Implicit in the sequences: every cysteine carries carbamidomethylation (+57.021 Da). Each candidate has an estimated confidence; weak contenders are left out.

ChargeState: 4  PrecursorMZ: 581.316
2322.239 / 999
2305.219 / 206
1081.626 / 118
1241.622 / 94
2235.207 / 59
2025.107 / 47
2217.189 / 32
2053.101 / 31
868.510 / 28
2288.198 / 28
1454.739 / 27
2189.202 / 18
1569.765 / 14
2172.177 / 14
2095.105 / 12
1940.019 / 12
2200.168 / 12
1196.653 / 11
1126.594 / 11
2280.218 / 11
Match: ARIRQKDEEDKARFRGIFS
Probability correct: 90%
Modified residues: none
Share of listed intensity explained: 80%
Bonds covered: 6 of 18
Measured neutral mass: 2321.235 Da
Termini: one end was not made by the enzyme
Annotation: 868.51: b7; 1081.63: y9; 1126.59: b9; 1196.65: y10; 1241.62: b10; 1454.74: y12; 1569.77: y13; 1940.02: b16-17; 2053.10: b17-17; 2095.11: y17; 2189.20: a18; 2200.17: b18-17; 2217.19: b18; 2322.24: precursor

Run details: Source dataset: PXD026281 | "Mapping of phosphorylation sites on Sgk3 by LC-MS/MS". The sample derives from Homo sapiens. Peptides were produced with Glu-C as the protease. Recorded on Q Exactive. Where isotope peaks gave a fragment's charge, it was converted to its singly charged m/z.